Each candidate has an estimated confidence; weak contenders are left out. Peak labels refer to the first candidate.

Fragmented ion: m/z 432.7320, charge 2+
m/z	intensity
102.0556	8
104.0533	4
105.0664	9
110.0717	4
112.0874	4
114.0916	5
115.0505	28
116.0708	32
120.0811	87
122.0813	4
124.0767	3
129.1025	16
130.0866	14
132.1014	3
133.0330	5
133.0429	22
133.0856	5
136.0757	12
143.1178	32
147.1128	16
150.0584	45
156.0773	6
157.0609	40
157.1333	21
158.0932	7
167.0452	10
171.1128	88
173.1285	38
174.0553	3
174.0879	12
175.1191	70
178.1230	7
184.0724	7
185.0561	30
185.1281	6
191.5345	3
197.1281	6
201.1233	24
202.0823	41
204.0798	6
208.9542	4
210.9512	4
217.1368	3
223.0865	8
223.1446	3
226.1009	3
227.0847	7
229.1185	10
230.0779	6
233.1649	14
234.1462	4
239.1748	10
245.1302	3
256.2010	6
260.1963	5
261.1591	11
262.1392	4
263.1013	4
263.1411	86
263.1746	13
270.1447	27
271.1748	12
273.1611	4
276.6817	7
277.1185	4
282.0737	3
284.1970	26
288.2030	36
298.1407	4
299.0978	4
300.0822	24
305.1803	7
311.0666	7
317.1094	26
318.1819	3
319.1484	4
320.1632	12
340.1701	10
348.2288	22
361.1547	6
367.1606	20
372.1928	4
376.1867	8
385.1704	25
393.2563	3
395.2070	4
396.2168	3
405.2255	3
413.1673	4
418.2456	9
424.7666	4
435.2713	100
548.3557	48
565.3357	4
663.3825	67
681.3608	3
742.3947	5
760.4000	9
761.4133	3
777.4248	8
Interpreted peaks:
| m/z | ion |
|---|---|
| 175.12 | y1 +R |
| 288.20 | y2 +L |
| 435.27 | y3 +F |
| 548.36 | y4 +L |
| 663.38 | y5 +D |
| 777.42 | y6 +N |
| 202.08 | b2 +SN |
| 317.11 | b3 +D |
| 158.09 | y1-NH3 |
| 271.17 | y2-NH3 |
| 418.25 | y3-NH3 |
| 760.40 | y6-NH3 |
| 184.07 | b2-H2O |
| 185.06 | b2-NH3 |
| 299.10 | b3-H2O |
| 300.08 | b3-NH3 |
| 413.17 | b4-NH3 |
| 174.09 | a2 |
| 376.19 | int. DLF |
| 112.09 | R-NH3 immonium |
| 120.08 | F immonium |
Best candidate: SNDLFLR (99%)
PTMs: none
Precursor mass error: -0.8 ppm
Explained intensity: 39%

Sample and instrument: Digestion enzyme: trypsin. MS/MS on Q Exactive HF, fragmentation by HCD.